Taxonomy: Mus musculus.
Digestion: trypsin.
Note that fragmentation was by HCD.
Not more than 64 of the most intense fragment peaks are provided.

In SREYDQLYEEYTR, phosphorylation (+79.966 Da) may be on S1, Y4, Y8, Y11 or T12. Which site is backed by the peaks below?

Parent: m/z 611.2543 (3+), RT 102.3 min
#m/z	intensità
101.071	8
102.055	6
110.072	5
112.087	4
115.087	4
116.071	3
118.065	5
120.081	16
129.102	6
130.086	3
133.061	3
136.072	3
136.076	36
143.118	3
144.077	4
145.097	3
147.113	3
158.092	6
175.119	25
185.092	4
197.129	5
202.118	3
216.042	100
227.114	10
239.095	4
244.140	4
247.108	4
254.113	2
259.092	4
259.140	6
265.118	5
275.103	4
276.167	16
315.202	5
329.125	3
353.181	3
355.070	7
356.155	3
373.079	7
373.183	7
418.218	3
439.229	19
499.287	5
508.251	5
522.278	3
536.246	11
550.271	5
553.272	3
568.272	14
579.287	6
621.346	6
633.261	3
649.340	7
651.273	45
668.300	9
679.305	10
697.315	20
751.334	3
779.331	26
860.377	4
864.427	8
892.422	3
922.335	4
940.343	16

Y8, not Y11, is consistent with y3 at 439.229, y4 at 568.272 and y5 at 697.315. The signal assigned to b5 at 651.273, b6 at 779.331 and y6 at 940.343 is compatible with Y8 and not with Y4. A modification at Y8 accounts for y2 at 276.167, y3 at 439.229 and y5 at 697.315, whereas one at T12 does not. SREYDQLY[Phospho]EEYTR, modified at Y8.

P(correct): 0.99
Fragment annotation: y1 at 175.119, y2 at 276.167, y3 at 439.229, y4 at 568.272, y5 at 697.315, y6 at 940.343, b2 at 244.140, b3 at 373.183, b4 at 536.246, b5 at 651.273, b6 at 779.331, b7 at 892.422, y1-NH3 at 158.092, y2-NH3 at 259.140, y5-H2O at 679.305, y6-H2O at 922.335, b2-NH3 at 227.114, b3-NH3 at 356.155, b5-H2O at 633.261, a4 at 508.251, a6 at 751.334, internal-YT-H2O at 247.108, internal-EE at 259.092, internal-YT at 265.118, internal-Y[Phospho]E-H2O at 355.070, internal-Y[Phospho]E at 373.079, immonium Q at 101.071, immonium E at 102.055, immonium R-NH3 at 112.087, immonium Y at 136.076, immonium Y(ph) at 216.042